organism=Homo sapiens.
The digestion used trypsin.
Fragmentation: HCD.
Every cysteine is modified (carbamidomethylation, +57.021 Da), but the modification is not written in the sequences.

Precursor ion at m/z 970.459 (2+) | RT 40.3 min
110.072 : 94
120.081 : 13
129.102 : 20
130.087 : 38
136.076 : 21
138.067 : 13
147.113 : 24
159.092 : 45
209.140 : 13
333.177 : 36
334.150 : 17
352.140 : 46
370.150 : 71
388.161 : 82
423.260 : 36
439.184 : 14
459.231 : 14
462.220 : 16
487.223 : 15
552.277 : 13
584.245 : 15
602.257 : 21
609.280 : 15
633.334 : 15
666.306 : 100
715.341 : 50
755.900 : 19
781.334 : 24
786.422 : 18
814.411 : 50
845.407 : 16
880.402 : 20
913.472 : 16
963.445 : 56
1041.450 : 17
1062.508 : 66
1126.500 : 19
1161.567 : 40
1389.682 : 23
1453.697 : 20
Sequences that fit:
1. YSHVDLVVM[+15.9949]VDGFEGEK	almost certain
Mods: oxidation on M9; Chemical formula: C86H130N20O29S; Explained intensity: 76%; Bonds covered: 14 of 16; Protein's organism: Homo sapiens; Precursor neutral mass: 1938.903 Da; Stretches of unproven order: Y1-S2, G15-E16
Identified fragments:
110.072 : 94 [imm. H]
120.081 : 13 [imm. F]
129.102 : 20 [y1-H2O]
130.087 : 38 [y1-NH3]
136.076 : 21 [imm. Y]
138.067 : 13 [unknown]
147.113 : 24 [y1]
159.092 : 45 [unknown]
209.140 : 13 [unknown]
333.177 : 36 [y3]
334.150 : 17 [unknown]
352.140 : 46 [unknown]
370.150 : 71 [b3-H2O]
388.161 : 82 [b3]
423.260 : 36 [unknown]
439.184 : 14 [unknown]
459.231 : 14 [a4]
462.220 : 16 [y4]
487.223 : 15 [b4]
552.277 : 13 [unknown]
584.245 : 15 [b5-H2O]
602.257 : 21 [b5]
609.280 : 15 [y5]
633.334 : 15 [unknown]
666.306 : 100 [y6]
715.341 : 50 [b6]
755.900 : 19 [unknown]
781.334 : 24 [y7]
786.422 : 18 [unknown]
814.411 : 50 [b7]
845.407 : 16 [y15++]
880.402 : 20 [y8]
913.472 : 16 [b8]
963.445 : 56 [y9-CH4SO]
1041.450 : 17 [unknown]
1062.508 : 66 [y10-CH4SO]
1126.500 : 19 [y10]
1161.567 : 40 [unknown]
1389.682 : 23 [y13-CH4SO]
1453.697 : 20 [y13]